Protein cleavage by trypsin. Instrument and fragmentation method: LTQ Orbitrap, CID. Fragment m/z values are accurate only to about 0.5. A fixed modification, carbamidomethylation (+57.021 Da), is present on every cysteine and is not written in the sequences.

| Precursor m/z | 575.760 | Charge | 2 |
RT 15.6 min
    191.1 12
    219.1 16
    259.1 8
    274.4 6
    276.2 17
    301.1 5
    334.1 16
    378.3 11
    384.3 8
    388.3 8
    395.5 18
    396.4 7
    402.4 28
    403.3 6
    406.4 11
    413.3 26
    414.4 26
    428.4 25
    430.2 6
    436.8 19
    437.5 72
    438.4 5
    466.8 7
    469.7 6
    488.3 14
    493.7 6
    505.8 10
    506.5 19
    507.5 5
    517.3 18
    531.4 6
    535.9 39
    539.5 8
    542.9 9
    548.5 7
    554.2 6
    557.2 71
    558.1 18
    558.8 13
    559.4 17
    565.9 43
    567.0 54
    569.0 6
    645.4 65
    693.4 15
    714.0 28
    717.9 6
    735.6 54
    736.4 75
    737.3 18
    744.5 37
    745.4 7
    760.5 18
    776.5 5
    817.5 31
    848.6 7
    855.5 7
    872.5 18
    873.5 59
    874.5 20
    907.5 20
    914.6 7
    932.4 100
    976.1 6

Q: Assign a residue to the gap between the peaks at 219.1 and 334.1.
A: The gap amounts to 115.0; the matching residue is aspartate (D) at residue mass 115.0.

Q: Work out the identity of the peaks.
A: 274.4 is y2 +VR, 402.4 is y3 +Q, 517.3 is y4 +D, 645.4 is y6 +AG, 760.5 is y7 +D, 817.5 is y8 +G, 932.4 is y9 +D, 466.8 is y9++, 219.1 is b2 +FA, 334.1 is b3 +D, 384.3 is y3-H2O, 914.6 is y9-H2O, 488.3 is b5-H2O, 567.0 is p-H2O++, 403.3 is y3 isotope

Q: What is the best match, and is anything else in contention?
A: FADGDAGDQVR, probability 99%

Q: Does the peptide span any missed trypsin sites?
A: None were missed.

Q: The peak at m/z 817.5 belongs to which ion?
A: The identity of the m/z 817.5 peak is y8: the last 8 residues (GDAGDQVR), charge 1+.

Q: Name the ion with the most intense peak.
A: That peak, m/z 932.4, is y9: the last 9 residues (DGDAGDQVR), charge 1+.

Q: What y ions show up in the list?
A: y2, y3, y4, y6, y7, y8 and y9.